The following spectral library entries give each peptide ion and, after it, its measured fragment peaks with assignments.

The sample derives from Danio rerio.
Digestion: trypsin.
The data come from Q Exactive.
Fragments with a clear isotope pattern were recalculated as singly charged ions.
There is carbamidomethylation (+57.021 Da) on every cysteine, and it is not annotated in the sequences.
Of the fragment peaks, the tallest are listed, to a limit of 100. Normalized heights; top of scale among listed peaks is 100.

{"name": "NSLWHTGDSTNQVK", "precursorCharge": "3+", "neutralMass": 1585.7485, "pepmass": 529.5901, "peakList": [[101.0714, 8, "Imm-Q"], [101.1077, 3, "Imm-K"], [102.0552, 6], [110.0715, 25, "Imm-H"], [115.0503, 4], [120.0807, 17], [129.0659, 8], [129.1024, 44, "y1-H2O"], [130.0652, 8], [130.0864, 18, "y1-NH3"], [136.0758, 28], [138.0553, 4], [141.1021, 44], [143.1177, 5], [147.1126, 40, "y1"], [155.0814, 3], [155.1181, 4], [157.0608, 7], [159.0772, 5], [159.0916, 13, "Imm-W"], [169.0971, 35], [171.1124, 5], [172.0716, 15], [173.1286, 13], [174.0872, 12, "a2"], [175.1190, 13], [183.1121, 8], [185.0919, 5], [185.1643, 11], [197.1287, 5], [199.1075, 6], [200.1393, 4], [201.1236, 11], [202.0823, 8, "b2"], [204.1337, 3], [212.1025, 4], [213.0333, 16], [213.1594, 3], [215.1389, 7], [216.0438, 3], [216.0977, 4], [219.1143, 8], [226.1550, 7], [227.1025, 6], [228.1349, 3], [229.1183, 4], [235.1076, 3], [238.1185, 5], [239.1146, 3], [240.1353, 4], [244.1652, 34], [246.1814, 5, "y2"], [249.1595, 7], [270.1447, 4], [294.1804, 4], [297.1546, 4, "b3-H2O"], [303.1778, 4], [322.1366, 4], [324.1449, 13], [327.1646, 4], [340.1474, 3], [386.7184, 8], [396.6971, 5], [419.1904, 5], [422.2051, 4], [430.2351, 4], [436.2225, 4], [444.7252, 60], [470.2610, 17], [488.2792, 4, "y4"], [499.3233, 6], [520.7997, 13], [589.3282, 4, "y5"], [598.3912, 5], [604.3408, 3], [616.3420, 8], [617.2972, 4], [618.3025, 7], [645.2841, 35], [676.3593, 4, "y6"], [687.3918, 14], [696.3726, 3], [772.4243, 6], [774.4070, 23], [780.4948, 11], [791.3906, 32, "y7"], [829.4799, 5], [844.4007, 42], [848.4105, 5, "y8"], [859.4579, 4], [887.4780, 4], [888.4409, 55], [889.4459, 100], [949.4546, 16, "y9"], [959.4781, 3], [1058.5072, 6], [1068.5010, 12, "y10-H2O"], [1086.5162, 12, "y10"], [1255.5789, 16, "y11-NH3"], [1272.5950, 8, "y11"]]}
Posterior probability: 99%

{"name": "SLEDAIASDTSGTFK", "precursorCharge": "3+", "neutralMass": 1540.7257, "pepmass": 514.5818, "peakList": [[101.0714, 8], [102.0553, 18, "Imm-E"], [110.0715, 21], [120.0809, 98, "Imm-F"], [129.1023, 36, "y1-H2O"], [130.0863, 22, "y1-NH3"], [131.0814, 11, "internal AS-CO"], [133.0761, 11], [136.0756, 40], [141.0659, 5, "internal AS-H2O"], [141.1022, 20], [143.1178, 10], [147.1128, 45, "y1"], [157.0610, 12], [157.1331, 16, "internal AI-CO"], [159.0763, 13, "internal AS"], [159.0915, 8], [169.0973, 5], [169.1331, 6], [171.0764, 5, "internal TS-H2O"], [171.1131, 8], [173.1284, 100, "a2"], [175.0712, 9, "internal SD-CO"], [175.1191, 5], [183.1137, 6, "b2-H2O"], [185.1284, 10, "internal AI"], [185.1647, 10], [187.0711, 5, "internal DA"], [187.1074, 5], [187.1441, 7], [189.0871, 5, "internal TS"], [197.1281, 9], [199.0711, 6, "internal DT-H2O"], [201.1232, 58, "b2"], [203.0661, 11, "internal SD"], [215.1389, 25, "internal LE-CO"], [217.0815, 10, "internal DT"], [226.1190, 9], [229.1172, 6], [231.1132, 6, "internal TF-H2O"], [233.1647, 15], [235.1443, 5], [243.0959, 5], [243.1335, 17, "internal LE"], [245.0766, 15, "internal ED"], [249.1232, 16, "internal TF"], [258.1078, 7], [260.1963, 12], [272.1641, 7], [294.1803, 20, "y2"], [296.0562, 6], [298.1025, 9, "internal EDA-H2O"], [316.1139, 20, "internal EDA"], [358.1608, 4, "internal LED"], [360.1530, 6], [369.1767, 11, "y7-H2O^2+"], [375.2247, 6], [383.1917, 5], [385.1362, 6], [394.2485, 7], [395.2279, 7, "y3"], [399.1873, 6], [409.2189, 12], [427.1810, 8, "b4-H2O"], [429.1982, 6, "internal LEDA"], [436.2546, 5], [445.1926, 12, "b4"], [452.2534, 16, "y4"], [460.3154, 6], [470.2220, 6], [488.2346, 10, "a5"], [498.2200, 19, "b5-H2O"], [516.2285, 33, "b5"], [535.2494, 6], [538.2622, 17], [539.2805, 32, "y5"], [611.3066, 6, "b6-H2O"], [629.3206, 14], [640.3289, 40, "y6"], [651.3467, 10], [654.3188, 5], [665.2950, 6], [676.3853, 14], [682.3222, 15], [737.3458, 5, "y7-H2O"], [747.4233, 15], [752.3870, 12], [753.5025, 8], [755.3533, 28, "y7"], [755.4951, 5], [824.3756, 17, "y8-H2O"], [828.4811, 5], [842.3847, 45, "y8"], [895.4156, 21, "y9-H2O"], [913.4244, 27, "y9"], [944.5132, 5], [1327.6724, 7], [1341.7114, 6], [1590.9077, 5], [1590.9218, 6]]}
Posterior probability: 99%

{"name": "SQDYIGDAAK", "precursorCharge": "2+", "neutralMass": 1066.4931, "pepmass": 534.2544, "peakList": [[101.0714, 4, "Imm-Q"], [102.0553, 6], [105.0661, 91], [110.0715, 8], [120.0808, 9], [126.0550, 3], [127.0866, 4], [129.0656, 2], [129.1023, 31, "y1-H2O"], [130.0863, 15, "y1-NH3"], [136.0386, 2], [136.0755, 20, "Imm-Y"], [141.0659, 2], [141.1024, 3], [147.1127, 33, "y1"], [154.0498, 3], [155.0812, 5], [155.1174, 6], [159.0762, 4, "internal DA-CO"], [164.0340, 7], [171.0766, 4], [171.1133, 2, "internal IG"], [173.0921, 4], [173.1282, 41], [175.1175, 3], [181.0605, 40], [187.0712, 4, "internal DA"], [187.1440, 2], [188.1024, 7, "a2"], [197.1271, 2], [198.0871, 7, "b2-H2O"], [199.0712, 20, "b2-NH3"], [200.1395, 4, "y2-H2O"], [201.0872, 2], [201.1228, 7, "y2-NH3"], [204.1342, 3], [215.1385, 10], [216.0977, 75, "b2"], [218.1501, 19, "y2"], [219.1156, 18], [226.1189, 2], [227.0659, 2], [231.0984, 2], [234.1442, 2], [243.1333, 5], [244.0926, 15, "internal QD"], [247.1103, 4], [249.1598, 3], [251.1018, 8, "internal DY-CO"], [267.0614, 5], [279.0968, 16, "internal DY"], [286.1382, 8, "internal IGD"], [289.1866, 36, "y3"], [291.1656, 5], [296.0869, 3], [305.1137, 2], [314.0975, 19, "b3-NH3"], [315.1301, 9, "internal GDAA"], [317.2197, 2], [329.1835, 2], [331.1241, 34, "b3"], [357.1768, 3, "internal IGDA"], [372.7497, 2], [386.6985, 2], [392.1796, 3, "internal DYI"], [400.2184, 2], [404.2124, 9, "y4"], [424.7171, 2], [428.2136, 4], [432.2470, 2], [449.1610, 2], [455.9754, 2], [457.2109, 1], [461.2348, 65, "y5"], [475.2180, 2], [492.2423, 2], [494.1865, 4, "b4"], [502.2227, 4], [507.7274, 2], [526.2372, 1], [562.2524, 2], [564.2272, 2], [574.3210, 44, "y6"], [607.2588, 3], [635.2681, 3], [675.3351, 2], [676.5279, 1], [682.2902, 1], [706.2998, 3], [737.3823, 35, "y7"], [769.3753, 8], [772.3930, 1], [822.3961, 6], [834.3943, 2, "y8-H2O"], [852.4072, 100, "y8"], [866.4254, 6], [866.4365, 30], [867.4170, 14], [962.4556, 11, "y9-H2O"], [963.4385, 21, "y9-NH3"]]}
Posterior probability: 99%

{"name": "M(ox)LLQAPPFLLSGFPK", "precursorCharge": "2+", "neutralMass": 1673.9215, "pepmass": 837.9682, "peakList": [[101.0709, 3, "Imm-Q"], [102.0554, 2], [110.0714, 2], [116.0708, 2], [120.0808, 14, "Imm-F"], [129.0654, 2], [129.1024, 6, "y1-H2O"], [130.0868, 2, "y1-NH3"], [133.0864, 2], [136.0756, 11], [141.1024, 4, "internal AP-CO"], [147.1127, 8, "y1"], [157.1330, 2], [159.0921, 3], [159.1131, 1], [169.0959, 2, "internal AP"], [169.1337, 11], [171.1125, 2], [173.1286, 4, "internal LS-CO"], [183.1497, 3], [185.1647, 1], [196.6076, 1], [197.1280, 8, "b2-CH4SO"], [199.1805, 2, "internal LL-CO"], [200.1028, 3, "internal QA"], [201.1228, 2, "internal LS"], [211.1429, 2], [226.1562, 2, "y2-H2O"], [227.1756, 3, "internal LL"], [233.1315, 40, "a2"], [235.1460, 1], [242.1500, 9, "internal LQ"], [243.0957, 2], [244.1653, 9, "y2"], [245.1305, 2, "internal PF"], [261.1264, 46, "b2"], [282.1812, 3], [287.1401, 2], [292.2021, 3], [310.2114, 8, "b3-CH4SO"], [313.1871, 4, "internal LQA"], [330.1113, 3], [332.1637, 2], [342.1806, 3, "internal PPF"], [346.2130, 3, "a3"], [347.1359, 3], [355.2344, 2, "internal LLQ"], [356.2007, 4, "b3-H2O"], [374.2106, 40, "b3"], [383.2267, 3], [391.2363, 8, "y3"], [400.2274, 2], [415.1989, 1], [438.2707, 2, "b4-CH4SO"], [445.2480, 1], [454.2645, 5], [455.2636, 6, "internal PPFL"], [460.2205, 4], [492.2849, 1], [502.2700, 5, "b4"], [509.3073, 6, "b5-CH4SO"], [524.2484, 1], [528.2830, 3], [535.2877, 6, "y5"], [540.3550, 1], [551.8145, 9, "y10^2+"], [568.3478, 6, "internal PPFLL"], [573.3069, 11, "b5"], [637.3565, 1], [648.3651, 5, "y6"], [655.3843, 1, "internal PPFLLS"], [736.4793, 2], [767.4540, 1], [806.4025, 1], [831.4720, 4], [841.4647, 1], [859.4665, 17], [902.4999, 2], [908.5105, 1, "y8"], [930.5059, 4], [931.4952, 2], [944.4759, 2], [1005.5642, 6, "y9"], [1033.3168, 2], [1053.4996, 1], [1058.5603, 2], [1084.6125, 2, "y10-H2O"], [1102.6277, 100, "y10"], [1102.8612, 1], [1173.6610, 28, "y11"], [1284.7021, 10, "b12"], [1285.6802, 5], [1301.7100, 11, "y12"], [1414.7943, 9, "y13"]]}
Posterior probability: 99%

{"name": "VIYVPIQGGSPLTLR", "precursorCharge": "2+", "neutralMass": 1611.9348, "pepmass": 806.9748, "peakList": [[101.0714, 5, "Imm-Q"], [102.0553, 5], [110.0715, 8], [119.0492, 2], [120.0809, 15], [129.0657, 2], [129.1022, 7], [130.0863, 5], [136.0756, 44, "Imm-Y"], [143.1179, 3], [145.0971, 2], [147.1126, 7], [155.0822, 2], [157.1331, 2], [159.0769, 2], [159.0918, 3], [167.0813, 2, "internal SP-H2O"], [171.1131, 3], [173.0550, 2], [173.0922, 1], [173.1282, 3], [175.1193, 11, "y1"], [183.1128, 2], [183.1491, 12, "internal PI-CO"], [185.0917, 2, "internal SP"], [185.1285, 3], [185.1648, 15, "a2"], [187.1449, 2, "internal LT-CO"], [197.1283, 3, "internal VP"], [199.1795, 2], [200.1389, 3], [201.1228, 4], [211.1441, 6, "internal PI"], [213.0871, 2], [213.1596, 31, "b2"], [215.1392, 3, "internal LT"], [226.0809, 4], [226.1183, 2], [228.1345, 3], [229.1181, 2], [235.1076, 3], [235.1441, 10, "internal YV-CO"], [238.1181, 2], [240.1341, 1], [242.1129, 2, "internal GSP"], [242.1494, 2, "internal IQ"], [243.1331, 2], [244.0932, 4], [249.1225, 1], [249.1594, 2], [258.1441, 3], [263.1390, 4, "internal YV"], [265.1186, 2], [276.1537, 3], [277.1183, 2], [286.1387, 2], [288.2029, 21, "y2"], [300.1537, 2], [331.2001, 5], [339.2025, 6, "internal PIQ"], [346.1761, 3], [350.1343, 2], [376.2229, 33, "b3"], [389.2414, 2], [403.2305, 2], [430.1924, 2], [433.2080, 1], [447.2937, 2, "a4"], [455.7583, 2, "y9-H2O^2+"], [475.2902, 2, "b4"], [476.2721, 2], [516.3146, 2], [563.2977, 2], [599.3892, 2, "y5"], [631.3369, 3], [650.3312, 3], [676.3878, 2], [700.3577, 2], [734.3489, 1], [737.3666, 8], [766.3177, 11], [780.3839, 2], [800.4616, 12, "y8"], [835.3434, 1], [879.4420, 7], [928.5208, 10, "y9"], [931.3989, 1], [980.4954, 4], [981.4814, 2], [998.4138, 2], [1010.4274, 3], [1041.5953, 2, "y10"], [1042.6173, 2], [1051.5100, 4], [1052.5352, 2], [1111.4910, 6], [1138.6560, 100, "y11"], [1157.5167, 7], [1210.5508, 3], [1400.7769, 2, "y13"]]}
Posterior probability: 99%